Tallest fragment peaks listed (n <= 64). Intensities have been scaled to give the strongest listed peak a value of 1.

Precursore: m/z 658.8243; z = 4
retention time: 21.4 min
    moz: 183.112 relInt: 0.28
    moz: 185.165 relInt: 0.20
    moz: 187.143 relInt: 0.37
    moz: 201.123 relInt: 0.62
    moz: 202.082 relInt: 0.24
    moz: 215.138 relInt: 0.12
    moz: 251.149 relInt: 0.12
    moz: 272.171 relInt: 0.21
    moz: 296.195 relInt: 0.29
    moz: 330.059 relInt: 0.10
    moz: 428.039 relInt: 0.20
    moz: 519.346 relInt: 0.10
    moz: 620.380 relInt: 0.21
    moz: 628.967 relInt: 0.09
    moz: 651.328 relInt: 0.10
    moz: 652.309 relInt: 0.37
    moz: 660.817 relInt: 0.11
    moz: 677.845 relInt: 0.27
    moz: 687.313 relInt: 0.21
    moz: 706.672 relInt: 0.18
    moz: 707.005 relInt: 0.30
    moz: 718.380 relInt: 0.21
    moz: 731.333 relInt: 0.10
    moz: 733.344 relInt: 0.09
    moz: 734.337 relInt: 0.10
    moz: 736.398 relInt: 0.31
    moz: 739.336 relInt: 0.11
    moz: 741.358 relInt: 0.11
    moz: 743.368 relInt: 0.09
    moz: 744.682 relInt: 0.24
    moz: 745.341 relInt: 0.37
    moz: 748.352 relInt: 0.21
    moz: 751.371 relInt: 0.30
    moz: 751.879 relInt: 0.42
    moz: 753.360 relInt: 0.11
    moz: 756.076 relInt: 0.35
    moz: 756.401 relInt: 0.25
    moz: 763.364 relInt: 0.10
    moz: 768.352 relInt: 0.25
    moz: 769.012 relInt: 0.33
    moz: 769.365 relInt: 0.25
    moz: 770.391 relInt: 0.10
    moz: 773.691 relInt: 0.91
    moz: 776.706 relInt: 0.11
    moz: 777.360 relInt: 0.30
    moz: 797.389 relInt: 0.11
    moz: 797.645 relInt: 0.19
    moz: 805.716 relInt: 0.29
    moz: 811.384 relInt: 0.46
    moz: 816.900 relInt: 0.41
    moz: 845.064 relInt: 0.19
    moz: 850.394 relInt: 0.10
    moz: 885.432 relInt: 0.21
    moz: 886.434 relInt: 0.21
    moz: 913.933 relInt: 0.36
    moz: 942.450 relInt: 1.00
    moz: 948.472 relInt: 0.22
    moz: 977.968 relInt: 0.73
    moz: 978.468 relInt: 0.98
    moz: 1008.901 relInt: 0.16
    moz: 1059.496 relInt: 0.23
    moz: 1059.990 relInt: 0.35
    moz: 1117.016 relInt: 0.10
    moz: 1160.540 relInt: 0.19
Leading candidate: VTLSNYAGGHMFYSRPDSGAAFRK - 99%
Modified residues: none
Elemental formula: C117H174N34O34S
Monoisotopic mass: 2631.2652 Da
Cleavages seen: 15 of 23
Species: Caulobacter vibrioides
Identified fragments:
183.112: b2-18
187.143: internal TL-28
201.123: b2
202.082: internal SN
215.138: internal TL
296.195: b3-18
652.309: y18^3
677.845: y12^2
706.672: y19^3
707.005: y19^3 isotope
736.398: y7
744.682: y20^3
751.371: y13^2
751.879: y13^2 isotope
773.691: y21^3
777.360: b22^3
811.384: y22^3
816.900: y14^2
845.064: y23^3
885.432: y15^2
913.933: y16^2
942.450: y17^2
948.472: y9
977.968: y18^2
978.468: y18^2 isotope
1059.496: y19^2
1059.990: y19^2 isotope

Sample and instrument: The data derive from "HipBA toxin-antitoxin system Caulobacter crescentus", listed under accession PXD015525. Material from Caulobacter vibrioides NA1000 was analysed. Experimental condition: strain: NA1000; material: cells; genotype: wild type; time: exponential phase; medium: PYE; extract: SCX fraction, IMAC phosphopeptide enrichment. Proteolysis was carried out with trypsin. Fragmentation by HCD; spectra measured on Q Exactive.